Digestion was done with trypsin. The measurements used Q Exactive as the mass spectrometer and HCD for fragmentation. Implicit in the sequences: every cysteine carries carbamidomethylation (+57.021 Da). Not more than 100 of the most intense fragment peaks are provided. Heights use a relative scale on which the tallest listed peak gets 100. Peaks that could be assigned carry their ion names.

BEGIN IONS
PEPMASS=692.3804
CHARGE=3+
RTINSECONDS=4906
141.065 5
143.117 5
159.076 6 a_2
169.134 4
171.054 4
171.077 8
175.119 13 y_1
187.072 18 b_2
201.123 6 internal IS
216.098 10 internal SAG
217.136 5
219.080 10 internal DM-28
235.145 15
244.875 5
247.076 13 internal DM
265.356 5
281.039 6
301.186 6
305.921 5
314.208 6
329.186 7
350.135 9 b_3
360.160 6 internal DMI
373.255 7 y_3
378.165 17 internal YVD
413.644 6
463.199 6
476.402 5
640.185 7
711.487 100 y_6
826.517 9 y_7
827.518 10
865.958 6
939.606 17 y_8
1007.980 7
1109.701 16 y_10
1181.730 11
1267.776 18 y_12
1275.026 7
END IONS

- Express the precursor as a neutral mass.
  Subtract 1.00728 from the m/z and multiply the result by 3: 2074.119 Da.

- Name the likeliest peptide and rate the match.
  GEYVDMISAGILDPLKVVR (firm)

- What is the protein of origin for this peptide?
  Heat shock protein 60 (MMYC01_201385, A0A175WCI9), residues 514 to 532.